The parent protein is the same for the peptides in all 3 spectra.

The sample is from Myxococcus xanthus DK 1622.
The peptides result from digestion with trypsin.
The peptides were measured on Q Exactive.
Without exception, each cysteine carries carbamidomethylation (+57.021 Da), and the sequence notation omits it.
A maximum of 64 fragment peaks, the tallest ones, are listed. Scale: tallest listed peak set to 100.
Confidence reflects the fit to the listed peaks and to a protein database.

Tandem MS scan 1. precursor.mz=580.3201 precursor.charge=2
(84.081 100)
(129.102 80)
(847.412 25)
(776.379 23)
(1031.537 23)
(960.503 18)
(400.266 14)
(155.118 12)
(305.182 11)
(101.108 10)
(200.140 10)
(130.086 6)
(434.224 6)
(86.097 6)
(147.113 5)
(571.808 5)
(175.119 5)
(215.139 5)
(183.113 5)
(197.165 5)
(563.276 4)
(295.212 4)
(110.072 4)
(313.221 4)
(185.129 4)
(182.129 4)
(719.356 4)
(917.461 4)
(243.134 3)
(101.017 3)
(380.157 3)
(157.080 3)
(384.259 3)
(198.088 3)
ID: KALAGGVEEGTK (0.99)
Peak identities: 84.081 = K-NH3 immonium | 86.097 = L/I immonium | 101.108 = a1 | 129.102 = y1-H2O | 130.086 = y1-NH3 | 147.113 = y1 | 182.129 = b2-H2O | 183.113 = b2-NH3 | 185.129 = internal AL | 200.140 = b2 | 295.212 = b3-H2O | 305.182 = y3 | 313.221 = b3 | 384.259 = b4 | 434.224 = y4 | 571.808 = precursor-NH3++ | 719.356 = y7 | 776.379 = y8 | 847.412 = y9 | 960.503 = y10 | 1031.537 = y11

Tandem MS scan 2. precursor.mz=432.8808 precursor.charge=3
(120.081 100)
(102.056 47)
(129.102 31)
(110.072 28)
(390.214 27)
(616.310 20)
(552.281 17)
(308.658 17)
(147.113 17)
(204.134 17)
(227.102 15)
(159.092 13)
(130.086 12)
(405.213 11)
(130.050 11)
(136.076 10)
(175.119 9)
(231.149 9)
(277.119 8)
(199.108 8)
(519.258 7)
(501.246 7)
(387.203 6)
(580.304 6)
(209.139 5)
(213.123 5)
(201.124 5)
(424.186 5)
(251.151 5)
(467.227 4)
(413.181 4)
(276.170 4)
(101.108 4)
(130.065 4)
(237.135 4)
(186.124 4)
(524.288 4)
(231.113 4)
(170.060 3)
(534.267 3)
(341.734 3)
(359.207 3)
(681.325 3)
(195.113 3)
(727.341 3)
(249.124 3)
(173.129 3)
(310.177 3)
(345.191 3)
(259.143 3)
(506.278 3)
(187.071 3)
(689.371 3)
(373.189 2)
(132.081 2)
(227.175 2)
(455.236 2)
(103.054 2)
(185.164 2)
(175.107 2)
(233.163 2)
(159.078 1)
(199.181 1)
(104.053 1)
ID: KFEFEPEWGK (0.99)
Peak identities: 101.108 = a1 | 102.056 = E immonium | 120.081 = F immonium | 129.102 = y1-H2O | 130.086 = y1-NH3 | 147.113 = y1 | 159.092 = W immonium | 186.124 = y2-H2O | 199.108 = internal EP-CO | 204.134 = y2 | 227.102 = internal EP | 249.124 = internal FE-CO | 259.143 = b2-NH3 | 276.170 = b2 | 277.119 = internal FE | 308.658 = y5++ | 373.189 = y3-NH3 | 387.203 = b3-H2O | 390.214 = y3 | 405.213 = b3 | 413.181 = internal PEW | 424.186 = internal FEF | 501.246 = y4-H2O | 519.258 = y4 | 524.288 = a4 | 534.267 = b4-H2O | 552.281 = b4 | 616.310 = y5 | 681.325 = b5 | 727.341 = y6-H2O

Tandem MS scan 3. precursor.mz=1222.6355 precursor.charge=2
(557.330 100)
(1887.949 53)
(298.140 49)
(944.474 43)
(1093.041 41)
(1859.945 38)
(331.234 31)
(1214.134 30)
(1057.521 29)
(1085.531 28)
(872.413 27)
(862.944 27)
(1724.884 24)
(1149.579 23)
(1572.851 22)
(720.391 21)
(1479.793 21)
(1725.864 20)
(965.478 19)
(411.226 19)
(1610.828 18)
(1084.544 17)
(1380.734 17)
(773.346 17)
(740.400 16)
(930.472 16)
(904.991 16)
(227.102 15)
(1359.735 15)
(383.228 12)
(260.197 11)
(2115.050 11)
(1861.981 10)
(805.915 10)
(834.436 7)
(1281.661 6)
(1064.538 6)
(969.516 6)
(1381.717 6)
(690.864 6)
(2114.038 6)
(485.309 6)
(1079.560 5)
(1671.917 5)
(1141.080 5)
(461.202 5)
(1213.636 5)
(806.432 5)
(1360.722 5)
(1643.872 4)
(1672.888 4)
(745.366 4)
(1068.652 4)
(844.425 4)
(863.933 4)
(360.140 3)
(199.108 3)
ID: YLTEEHVGRPVVVMNYPEAIK (0.99)
Peak identities: 199.108 = internal PE-CO | 227.102 = internal PE | 260.197 = y2 | 298.140 = internal PEA | 331.234 = y3 | 360.140 = internal TEE | 411.226 = internal PEAI | 461.202 = internal YPEA | 557.330 = y5 | 690.864 = b12++ | 720.391 = y6 | 740.400 = b13++ | 773.346 = b6 | 805.915 = b14++ | 834.436 = y7 | 844.425 = a7 | 862.944 = b15++ | 872.413 = b7 | 904.991 = y16++ | 944.474 = b16++ | 965.478 = y8 | 969.516 = y17++ | 1057.521 = b18++ | 1064.538 = y9 | 1084.544 = y19++ | 1085.531 = b9 | 1093.041 = b19++ | 1141.080 = b20-NH3++ | 1149.579 = b20++ | 1213.636 = precursor-H2O++ | 1214.134 = precursor-NH3++ | 1281.661 = b11 | 1359.735 = y12 | 1380.734 = b12 | 1479.793 = b13 | 1572.851 = y14 | 1610.828 = b14 | 1671.917 = y15 | 1724.884 = b15 | 1859.945 = a16 | 1887.949 = b16 | 2114.038 = b18 | 2115.050 = b18 13C

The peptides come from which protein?
Asparagine--tRNA ligase (asnS, Q1DA04).

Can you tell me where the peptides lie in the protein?
KALAGGVEEGTK (8-19), KFEFEPEWGK (326-335), YLTEEHVGRPVVVMNYPEAIK (344-364).

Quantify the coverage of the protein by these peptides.
The covered part amounts to 43 of 466 residues (9%).